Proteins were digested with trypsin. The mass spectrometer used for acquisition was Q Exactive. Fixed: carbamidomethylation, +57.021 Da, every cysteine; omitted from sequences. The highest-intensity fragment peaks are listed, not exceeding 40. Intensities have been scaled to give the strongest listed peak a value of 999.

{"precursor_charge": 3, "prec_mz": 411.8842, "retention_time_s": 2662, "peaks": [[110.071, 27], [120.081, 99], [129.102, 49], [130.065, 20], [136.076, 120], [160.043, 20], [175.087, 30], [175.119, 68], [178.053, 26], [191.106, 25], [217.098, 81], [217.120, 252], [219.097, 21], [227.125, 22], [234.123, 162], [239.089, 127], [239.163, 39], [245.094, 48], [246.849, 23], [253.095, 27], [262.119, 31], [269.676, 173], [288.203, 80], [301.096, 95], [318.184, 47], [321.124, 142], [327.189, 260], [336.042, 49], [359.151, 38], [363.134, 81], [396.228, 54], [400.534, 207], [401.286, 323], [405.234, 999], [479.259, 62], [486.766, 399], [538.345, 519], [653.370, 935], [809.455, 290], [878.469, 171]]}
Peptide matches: {"NFYGVDHLLR": "very strong"}
Modified residues: none
Monoisotopic mass: 1232.6302 Da
Explained intensity: 76%
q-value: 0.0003
Observed mass: 1232.631 Da
Annotation: 405.234 (y7²⁺) | 653.370 (y5) | 538.345 (y4) | 486.766 (y8²⁺) | 401.286 (y3) | 809.455 (y7) | 327.189 (y5²⁺) | 269.676 (y4²⁺) | 234.123 (a2) | 136.076 (imm(Y)) | 120.081 (imm(F)) | 288.203 (y2) | 175.119 (y1) | 479.259 (int. DHLL) | 396.228 (y7-H2O²⁺) | 245.094 (b2-NH3) | 318.184 (y5-H2O²⁺) | 262.119 (b2) | 110.071 (imm(H)) | 253.095 (int. DH)